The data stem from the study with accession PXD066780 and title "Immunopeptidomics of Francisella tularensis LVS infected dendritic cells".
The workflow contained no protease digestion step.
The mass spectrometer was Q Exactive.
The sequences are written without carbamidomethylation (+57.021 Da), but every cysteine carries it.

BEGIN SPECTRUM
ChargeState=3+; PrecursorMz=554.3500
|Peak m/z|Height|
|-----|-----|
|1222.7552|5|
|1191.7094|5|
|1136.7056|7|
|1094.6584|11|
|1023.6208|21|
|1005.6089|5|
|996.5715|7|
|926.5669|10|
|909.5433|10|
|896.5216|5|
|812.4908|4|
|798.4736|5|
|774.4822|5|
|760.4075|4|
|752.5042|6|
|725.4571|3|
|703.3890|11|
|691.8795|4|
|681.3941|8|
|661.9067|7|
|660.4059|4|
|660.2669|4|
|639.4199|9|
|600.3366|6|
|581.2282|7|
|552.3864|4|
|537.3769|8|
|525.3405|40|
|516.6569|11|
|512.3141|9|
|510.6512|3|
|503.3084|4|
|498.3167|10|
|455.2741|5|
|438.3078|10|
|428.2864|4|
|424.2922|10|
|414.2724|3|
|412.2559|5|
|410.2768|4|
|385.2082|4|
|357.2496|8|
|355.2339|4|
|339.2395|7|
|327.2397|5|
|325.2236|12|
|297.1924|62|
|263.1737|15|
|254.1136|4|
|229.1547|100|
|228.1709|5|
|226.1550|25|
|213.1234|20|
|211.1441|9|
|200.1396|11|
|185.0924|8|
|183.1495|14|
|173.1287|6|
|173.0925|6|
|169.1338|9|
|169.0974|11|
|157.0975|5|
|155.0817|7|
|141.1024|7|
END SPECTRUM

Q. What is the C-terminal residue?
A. Leucine or isoleucine, symbol L/I.

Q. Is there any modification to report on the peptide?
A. No modifications to list.

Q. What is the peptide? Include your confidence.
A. IPKVVKSPSSLPAKPL, 0.99

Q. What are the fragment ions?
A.
ion	m/z
internal PA-28	141.1024
internal SP-28	157.0975
internal PA	169.0974
a(2)	183.1495
internal SP	185.0924
internal AK	200.1396
b(2)	211.1441
internal PK	226.1550
internal KV	228.1709
y(2)	229.1547
y(5)^2	263.1737
internal PAK	297.1924
internal PKV	325.2236
internal KVV	327.2397
b(3)	339.2395
y(3)	357.2496
internal PSSL	385.2082
y(4)-18	410.2768
internal VKSP	412.2559
internal VVKS	414.2724
internal PKVV	424.2922
y(4)	428.2864
b(4)	438.3078
y(9)^2	455.2741
b(10)-18^2	503.3084
b(10)^2	512.3141
y(15)^3	516.6569
y(5)	525.3405
b(5)	537.3769
internal PKVVK	552.3864
internal PKVVKS	639.4199
y(13)^2	661.9067
y(7)	725.4571
b(7)	752.5042
y(15)^2	774.4822
y(8)	812.4908
y(9)	909.5433
y(10)	996.5715
b(10)-18	1005.6089
b(10)	1023.6208
b(11)	1136.7056